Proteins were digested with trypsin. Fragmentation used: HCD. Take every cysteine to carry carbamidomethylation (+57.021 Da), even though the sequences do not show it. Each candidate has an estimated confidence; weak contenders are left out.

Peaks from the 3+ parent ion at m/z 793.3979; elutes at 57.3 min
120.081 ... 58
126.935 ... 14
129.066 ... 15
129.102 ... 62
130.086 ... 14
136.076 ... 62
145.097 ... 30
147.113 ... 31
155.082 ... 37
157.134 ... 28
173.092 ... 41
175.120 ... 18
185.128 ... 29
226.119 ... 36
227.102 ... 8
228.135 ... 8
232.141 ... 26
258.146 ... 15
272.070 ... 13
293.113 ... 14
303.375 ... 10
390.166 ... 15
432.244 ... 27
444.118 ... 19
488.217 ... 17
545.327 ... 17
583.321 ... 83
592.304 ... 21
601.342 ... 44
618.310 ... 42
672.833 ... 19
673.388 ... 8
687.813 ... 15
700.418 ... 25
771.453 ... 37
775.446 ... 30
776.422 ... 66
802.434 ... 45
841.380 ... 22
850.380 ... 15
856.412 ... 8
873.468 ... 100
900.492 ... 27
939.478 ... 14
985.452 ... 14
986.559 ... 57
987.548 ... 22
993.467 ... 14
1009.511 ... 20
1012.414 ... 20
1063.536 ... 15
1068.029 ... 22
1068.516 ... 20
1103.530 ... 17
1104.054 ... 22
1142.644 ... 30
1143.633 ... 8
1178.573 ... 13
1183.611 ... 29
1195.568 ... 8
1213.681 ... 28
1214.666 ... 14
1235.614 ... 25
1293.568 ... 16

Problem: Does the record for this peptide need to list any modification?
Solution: Yes: oxidation on M8.

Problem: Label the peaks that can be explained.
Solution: 147.113 y1 +K, 432.244 y4 +GVE, 545.327 y5 +L, 673.388 y6 +Q, 802.434 y7 +E, 873.468 y8 +A, 986.559 y9 +I, 1142.644 y11 +GV, 1213.681 y12 +A, 1068.029 y20++, 173.092 b2 +AT, 1293.568 b13, 129.102 y1-H2O, 130.086 y1-NH3, 258.146 y2-H2O, 155.082 b2-H2O, 226.119 b3-H2O, 687.813 b14-H2O++, 993.467 b20-H2O++, 145.097 a2, 228.135 internal VAG

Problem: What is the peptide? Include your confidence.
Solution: ATATDDTM(ox)DKVAGVIAEQLGVEK
Confidence in the match: 99%

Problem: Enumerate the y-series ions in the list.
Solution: y1, y4, y5, y6, y7, y8, y9, y11, y12 and y20.

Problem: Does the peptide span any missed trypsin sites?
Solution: The enzyme failed to cut after K10, giving a count of 1.

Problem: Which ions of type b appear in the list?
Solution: b2 and b13.